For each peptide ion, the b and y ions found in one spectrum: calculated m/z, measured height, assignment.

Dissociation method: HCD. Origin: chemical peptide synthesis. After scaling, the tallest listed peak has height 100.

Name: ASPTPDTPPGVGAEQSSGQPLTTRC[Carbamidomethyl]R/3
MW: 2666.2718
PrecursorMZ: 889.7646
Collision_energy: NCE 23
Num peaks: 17
159.076 2 b2
256.129 1 b3
357.177 16 b4
569.257 1 b6
670.304 5 b7
695.846 1 y12(2+)
795.886 1 y14(2+)
824.397 5 y15(2+)
902.442 1 y17(2+)
950.968 9 y18(2+)
999.495 45 y19(2+)
1050.019 17 y20(2+)
1107.532 5 y21(2+)
1148.558 1 b13
1156.058 100 y22(2+)
1206.582 6 y23(2+)
1255.109 3 y24(2+)

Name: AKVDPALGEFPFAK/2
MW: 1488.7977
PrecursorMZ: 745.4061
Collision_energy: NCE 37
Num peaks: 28
147.113 11 y1
200.139 57 b2
218.150 25 y2
299.208 27 b3
365.218 12 y3
398.205 1 y7(2+)
414.235 28 b4
441.240 2 b9(2+)
462.271 100 y4
490.266 1 y9(2+)
511.287 2 b5
538.792 3 y10(2+)
563.301 1 b11(2+)
582.325 2 b6
609.340 29 y5
695.409 3 b7
709.888 1 y13(2+)
738.382 4 y6
752.430 1 b8
795.404 20 y7
881.473 5 b9
908.488 11 y8
979.525 6 y9
1028.541 6 b10
1076.578 32 y10
1191.604 7 y11
1272.662 1 b12
1290.673 4 y12

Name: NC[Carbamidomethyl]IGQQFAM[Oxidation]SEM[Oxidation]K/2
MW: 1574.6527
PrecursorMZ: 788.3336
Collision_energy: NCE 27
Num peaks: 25
147.113 6 y1
275.081 100 b2
294.148 11 y2
388.165 46 b3
423.191 4 y3
445.186 10 b4
510.223 22 y4
566.244 1 y9(2+)
573.245 7 b5
594.755 2 y10(2+)
651.297 10 y11(2+)
657.258 15 y5
701.304 8 b6
728.295 26 y6
731.312 7 y12(2+)
848.372 3 b7
875.364 34 y7
919.409 2 b8
1003.422 25 y8
1066.444 2 b9
1131.481 11 y9
1153.476 2 b10
1188.502 81 y10
1282.519 1 b11
1301.586 30 y11

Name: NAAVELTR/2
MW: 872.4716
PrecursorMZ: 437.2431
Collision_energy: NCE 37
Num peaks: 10
175.119 57 y1
186.087 62 b2
257.124 29 b3
276.167 14 y2
309.184 1 y5(2+)
389.251 54 y3
518.293 88 y4
617.362 86 y5
688.399 100 y6
759.436 10 y7

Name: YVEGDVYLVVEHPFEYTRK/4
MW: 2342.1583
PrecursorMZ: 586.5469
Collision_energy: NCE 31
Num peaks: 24
147.113 7 y1
263.139 20 b2
284.166 2 y4(2+)
392.182 3 b3
470.748 9 y7(2+)
506.609 3 y12(3+)
539.277 20 y8(2+)
564.230 18 b5
567.325 7 y4
603.799 17 y9(2+)
653.333 65 y10(2+)
663.298 25 b6
696.367 10 y5
702.346 5 b12(2+)
702.867 100 y11(2+)
759.409 63 y12(2+)
826.362 17 b7
840.941 23 y13(2+)
843.436 6 y6
890.475 5 y14(2+)
940.489 50 y7
976.499 5 y16(2+)
1077.548 6 y8
1206.590 3 y9

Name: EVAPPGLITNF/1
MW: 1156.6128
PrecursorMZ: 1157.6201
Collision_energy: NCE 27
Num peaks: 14
280.129 1 y2
300.155 1 b3
381.177 1 y3
397.208 1 b4
494.261 1 y4
551.282 1 b6
607.345 2 y5
664.366 12 y6
761.419 8 y7
777.451 16 b8
858.472 100 y8
878.498 4 b9
929.509 11 y9
992.541 10 b10

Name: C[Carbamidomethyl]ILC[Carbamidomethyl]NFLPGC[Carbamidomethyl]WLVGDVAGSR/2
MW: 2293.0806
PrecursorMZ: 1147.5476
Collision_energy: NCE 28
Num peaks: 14
175.119 7 y1
274.122 21 b2
319.172 6 y3
387.206 10 b3
390.210 6 y4
661.326 15 y7
760.395 11 y8
808.348 12 b6
873.479 6 y9
921.432 14 b7
1059.558 6 y10
1373.663 100 y13
1486.747 11 y14
1633.769 8 b13

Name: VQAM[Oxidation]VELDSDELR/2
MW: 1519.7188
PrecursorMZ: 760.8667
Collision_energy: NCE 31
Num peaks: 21
175.119 13 y1
228.134 100 b2
288.203 20 y2
299.171 54 b3
417.246 17 y3
446.207 33 b4
532.273 7 y4
538.267 1 y9(2+)
545.275 9 b5
611.785 4 y10(2+)
619.305 41 y5
647.303 5 y11(2+)
674.318 5 b6
711.332 9 y12(2+)
734.332 50 y6
847.416 56 y7
902.429 1 b8
976.458 90 y8
1075.527 66 y9
1222.562 22 y10
1293.599 55 y11

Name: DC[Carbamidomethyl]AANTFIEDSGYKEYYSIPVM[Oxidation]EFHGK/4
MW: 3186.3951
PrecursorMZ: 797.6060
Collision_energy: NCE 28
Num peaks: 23
147.113 4 y1
163.425 2 y4(3+)
204.134 10 y2
276.065 32 b2
341.193 11 y3
347.102 26 b3
418.139 10 b4
480.734 75 y8(2+)
488.262 5 y4
537.276 4 y9(2+)
617.304 8 y5
633.230 5 b6
655.313 3 y16(3+)
764.340 14 y6
863.408 10 y7
960.461 100 y8
971.453 5 y25(3+)
982.467 3 y16(2+)
1025.983 3 y17(2+)
1083.496 7 y18(2+)
1148.017 11 y19(2+)
1160.577 8 y10
1204.559 8 y20(2+)

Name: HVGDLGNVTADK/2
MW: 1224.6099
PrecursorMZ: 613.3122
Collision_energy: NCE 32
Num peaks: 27
147.113 16 y1
237.135 94 b2
262.140 23 y2
290.148 1 b6(2+)
294.156 3 b3
333.177 18 y3
347.169 2 b7(2+)
396.704 2 b8(2+)
409.183 13 b4
434.225 32 y4
447.227 4 b9(2+)
522.267 8 b5
533.293 8 y5
540.259 2 b11(2+)
544.783 1 y11(2+)
579.289 4 b6
647.336 4 y6
693.331 22 b7
704.357 13 y7
792.400 14 b8
817.441 21 y8
893.448 5 b9
932.468 6 y9
964.485 6 b10
989.490 100 y10
1079.512 9 b11
1088.558 31 y11

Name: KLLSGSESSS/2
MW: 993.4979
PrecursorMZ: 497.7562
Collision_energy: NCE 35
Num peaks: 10
106.050 100 y1
193.082 53 y2
242.186 29 b2
355.270 21 b3
442.302 7 b4
499.324 13 b5
586.356 16 b6
715.398 28 b7
802.430 17 b8
889.463 9 b9

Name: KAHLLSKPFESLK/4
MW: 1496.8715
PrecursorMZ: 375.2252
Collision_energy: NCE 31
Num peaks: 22
147.113 38 y1
169.103 3 b3(2+)
200.139 4 b2
260.197 8 y2
337.198 23 b3
347.229 20 y3
360.700 24 y6(2+)
424.747 10 y7(2+)
433.587 4 y11(3+)
438.277 2 b8(2+)
450.282 7 b4
457.266 11 y12(3+)
468.263 13 y8(2+)
476.271 20 y4
524.805 15 y9(2+)
563.366 2 b5
581.348 9 y10(2+)
623.340 23 y5
650.398 6 b6
720.393 100 y6
848.488 7 y7
935.520 12 y8

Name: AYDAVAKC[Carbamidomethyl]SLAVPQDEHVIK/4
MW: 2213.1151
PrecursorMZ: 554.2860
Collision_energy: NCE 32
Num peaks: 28
147.113 7 y1
235.108 15 b2
260.197 6 y2
313.187 1 y5(2+)
322.507 1 y8(3+)
350.135 17 b3
359.265 2 y3
421.172 5 b4
434.730 1 y7(2+)
483.256 100 y8(2+)
496.324 5 y4
520.240 2 b5
532.790 5 y9(2+)
540.263 1 b10(2+)
568.309 1 y10(2+)
591.277 1 b6
625.367 5 y5
719.372 1 b7
740.394 13 y6
812.430 1 y14(2+)
847.948 1 y15(2+)
868.452 8 y7
879.403 1 b8
965.505 70 y8
1064.573 2 y9
1079.519 3 b10
1135.611 2 y10
1150.556 1 b11